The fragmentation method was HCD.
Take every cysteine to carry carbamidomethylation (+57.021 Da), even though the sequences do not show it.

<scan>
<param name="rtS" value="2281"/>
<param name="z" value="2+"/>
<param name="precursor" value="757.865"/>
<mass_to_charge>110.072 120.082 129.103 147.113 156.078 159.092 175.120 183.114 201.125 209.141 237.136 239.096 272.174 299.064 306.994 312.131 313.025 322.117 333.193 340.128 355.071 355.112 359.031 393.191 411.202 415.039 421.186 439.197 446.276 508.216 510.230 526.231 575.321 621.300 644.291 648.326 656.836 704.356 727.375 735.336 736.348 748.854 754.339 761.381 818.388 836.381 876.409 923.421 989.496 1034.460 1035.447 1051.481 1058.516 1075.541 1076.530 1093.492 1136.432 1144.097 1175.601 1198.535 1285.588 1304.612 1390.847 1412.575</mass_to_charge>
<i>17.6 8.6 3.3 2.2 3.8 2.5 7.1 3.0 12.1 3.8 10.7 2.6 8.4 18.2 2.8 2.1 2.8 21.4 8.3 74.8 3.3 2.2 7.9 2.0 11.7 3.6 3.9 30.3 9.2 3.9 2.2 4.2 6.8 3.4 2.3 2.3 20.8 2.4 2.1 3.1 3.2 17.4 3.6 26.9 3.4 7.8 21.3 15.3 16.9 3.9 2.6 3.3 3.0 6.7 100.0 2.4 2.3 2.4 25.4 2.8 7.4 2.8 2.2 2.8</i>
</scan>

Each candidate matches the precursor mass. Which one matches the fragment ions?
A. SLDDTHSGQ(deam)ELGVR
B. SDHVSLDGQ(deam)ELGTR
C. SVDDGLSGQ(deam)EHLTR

Pick B, SDHVSLDGQ(deam)ELGTR.

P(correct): 99%
What each peak is:
175.120: y1
333.193: y3
446.276: y4
575.321: y5
704.356: y6
761.381: y7
876.409: y8
989.496: y9
1076.530: y10
1175.601: y11
656.836: y12^2
340.128: b3
439.197: b4
526.231: b5
754.339: b7
1058.516: y10-H2O
648.326: y12-NH3^2
322.117: b3-H2O
421.186: b4-H2O
508.216: b5-H2O
621.300: b6-H2O
312.131: a3
411.202: a4
748.854: parent-H2O^2
183.114: SL-H2O internal
201.125: SL internal
209.141: HV-CO internal
237.136: HV internal
110.072: Imm-H